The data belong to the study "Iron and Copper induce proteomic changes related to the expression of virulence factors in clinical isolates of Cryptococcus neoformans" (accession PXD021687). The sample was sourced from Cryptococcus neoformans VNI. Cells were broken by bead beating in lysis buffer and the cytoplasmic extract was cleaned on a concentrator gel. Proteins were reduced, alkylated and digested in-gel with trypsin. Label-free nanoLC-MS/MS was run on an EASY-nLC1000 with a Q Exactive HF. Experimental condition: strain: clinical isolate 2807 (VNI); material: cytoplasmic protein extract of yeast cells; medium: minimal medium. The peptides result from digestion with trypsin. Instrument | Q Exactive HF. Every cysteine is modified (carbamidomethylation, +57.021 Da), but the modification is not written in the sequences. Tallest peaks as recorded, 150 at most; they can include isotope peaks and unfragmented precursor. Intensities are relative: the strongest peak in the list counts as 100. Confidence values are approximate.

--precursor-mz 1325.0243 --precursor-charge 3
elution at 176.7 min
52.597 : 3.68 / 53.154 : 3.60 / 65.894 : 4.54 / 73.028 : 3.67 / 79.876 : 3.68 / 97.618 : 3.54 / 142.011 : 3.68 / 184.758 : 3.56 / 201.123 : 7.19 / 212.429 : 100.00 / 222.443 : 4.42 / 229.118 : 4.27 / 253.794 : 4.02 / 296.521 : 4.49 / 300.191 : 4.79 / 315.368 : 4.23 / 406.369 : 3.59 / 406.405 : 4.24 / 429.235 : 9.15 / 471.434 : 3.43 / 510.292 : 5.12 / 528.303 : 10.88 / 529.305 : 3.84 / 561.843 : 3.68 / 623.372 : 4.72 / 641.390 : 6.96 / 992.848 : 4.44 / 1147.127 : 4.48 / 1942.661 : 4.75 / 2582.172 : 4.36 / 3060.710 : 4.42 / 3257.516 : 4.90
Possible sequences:
1) SLVEVLGMLPLGGTDTPTSNSVHTLNLAGLAVPIADDER, 60%
Measured neutral mass: 3972.051 Da
Ion assignments:
b2 201.123
b3 300.191
b4 429.235
b5-18 510.292
b5 528.303
b5 M+1 529.305
b6-18 623.372
b6 641.390